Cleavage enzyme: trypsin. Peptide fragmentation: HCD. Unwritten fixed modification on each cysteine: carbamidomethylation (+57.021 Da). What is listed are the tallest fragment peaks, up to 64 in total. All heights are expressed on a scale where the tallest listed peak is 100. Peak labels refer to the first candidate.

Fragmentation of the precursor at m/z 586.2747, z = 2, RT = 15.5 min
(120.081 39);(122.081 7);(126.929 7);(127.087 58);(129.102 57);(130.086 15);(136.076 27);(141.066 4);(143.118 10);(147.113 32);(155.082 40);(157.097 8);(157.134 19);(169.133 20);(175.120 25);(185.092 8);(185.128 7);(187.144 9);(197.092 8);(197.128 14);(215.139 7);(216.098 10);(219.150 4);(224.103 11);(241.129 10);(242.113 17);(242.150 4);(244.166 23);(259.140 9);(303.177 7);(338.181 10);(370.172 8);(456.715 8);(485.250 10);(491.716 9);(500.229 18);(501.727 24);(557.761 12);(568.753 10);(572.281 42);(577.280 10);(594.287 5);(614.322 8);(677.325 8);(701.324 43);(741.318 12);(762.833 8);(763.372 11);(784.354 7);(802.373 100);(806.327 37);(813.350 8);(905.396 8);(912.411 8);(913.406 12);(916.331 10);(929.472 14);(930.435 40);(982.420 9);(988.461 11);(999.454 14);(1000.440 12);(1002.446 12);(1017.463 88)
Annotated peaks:
175.120,y1
338.181,y2
485.250,y3
572.281,y4
701.324,y5
802.373,y6
930.435,y7
1017.463,y8
557.761,y9^2+
155.082,b2
242.113,b3
370.172,b4
784.354,y6-H2O
913.406,y7-NH3
456.715,y7-H2O^2+
999.454,y8-H2O
1000.440,y8-NH3
500.229,y8-H2O^2+
224.103,b3-H2O
127.087,a2
157.097,internal PS-CO
185.092,internal PS
216.098,internal SQ
120.081,imm(F)
136.076,imm(Y)
Proposed peptide: GPSQTESFYR
Posterior probability: 0.99
Next best: n/a
Chemical formula: C51H74N14O18 | Error: +3.7 ppm | Precursor neutral mass: 1170.535 Da